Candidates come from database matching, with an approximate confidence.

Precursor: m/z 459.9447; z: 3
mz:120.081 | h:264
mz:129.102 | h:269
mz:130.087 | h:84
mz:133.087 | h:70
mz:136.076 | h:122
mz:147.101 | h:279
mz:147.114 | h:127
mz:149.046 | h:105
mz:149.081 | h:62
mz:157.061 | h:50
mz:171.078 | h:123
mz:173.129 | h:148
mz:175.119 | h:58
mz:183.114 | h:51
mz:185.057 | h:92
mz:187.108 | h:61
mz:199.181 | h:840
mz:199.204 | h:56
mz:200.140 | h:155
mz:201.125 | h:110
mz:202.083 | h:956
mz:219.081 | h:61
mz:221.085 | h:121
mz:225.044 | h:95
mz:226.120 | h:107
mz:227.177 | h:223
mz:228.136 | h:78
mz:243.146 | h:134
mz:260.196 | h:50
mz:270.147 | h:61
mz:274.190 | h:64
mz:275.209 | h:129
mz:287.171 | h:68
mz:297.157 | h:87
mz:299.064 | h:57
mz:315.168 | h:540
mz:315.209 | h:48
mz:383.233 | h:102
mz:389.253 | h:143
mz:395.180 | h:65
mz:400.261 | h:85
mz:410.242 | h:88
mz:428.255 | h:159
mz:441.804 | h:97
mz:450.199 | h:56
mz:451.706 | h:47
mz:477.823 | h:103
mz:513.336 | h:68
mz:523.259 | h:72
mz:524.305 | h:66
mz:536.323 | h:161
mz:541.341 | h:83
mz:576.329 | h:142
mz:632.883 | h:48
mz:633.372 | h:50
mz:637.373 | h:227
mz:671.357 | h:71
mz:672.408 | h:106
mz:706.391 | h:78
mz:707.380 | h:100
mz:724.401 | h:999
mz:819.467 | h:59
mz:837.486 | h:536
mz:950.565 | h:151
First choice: LLSNLLSTFNKK - 0.99
PTMs: none | Elemental formula: C63H108N16O18 | Calculated monoisotopic mass: 1376.8028 Da | Mass error: +6.9 ppm | Share of listed intensity explained: 74% | Bond coverage: 10 of 11 | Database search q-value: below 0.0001 | From protein: MICOS complex subunit MIC60 (MIC60, P36112) | Position in protein: 359-370 | Protein's organism: Saccharomyces cerevisiae | Observed mass: 1376.812 Da | Order taken from the database: S3-N4
Matched peaks: {"Imm-F": 120.081, "y1-H2O": 129.102, "y1-NH3": 130.087, "y1": 147.114, "int(LS-CO)": 173.129, "int(LS-H2O)": 183.114, "a2": 199.181, "int(NL-CO)": 200.140, "int(LS)": 201.125, "int(SN)": 202.083, "b2": 227.177, "int(NL)": 228.136, "int(NK)": 243.146, "y2": 275.209, "int(LSN-H2O)": 297.157, "int(LSN)": 315.168, "y3": 389.253, "a4": 400.261, "b4-H2O": 410.242, "b4": 428.255, "int(STFN)": 450.199, "b5-NH3": 524.305, "y4": 536.323, "b5": 541.341, "y10 2+": 576.329, "y11 2+": 632.883, "y5": 637.373, "y6-H2O": 706.391, "y6-NH3": 707.380, "y6": 724.401, "y7-H2O": 819.467, "y7": 837.486, "y8": 950.565}

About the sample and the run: The biological material was derived from Saccharomyces cerevisiae. Experimental condition: material: mitochondria; genotype: fmp40 deletion; method: Orbitrap Exploris 480, DDA positive mode. Protease used: trypsin. Fragmentation | HCD.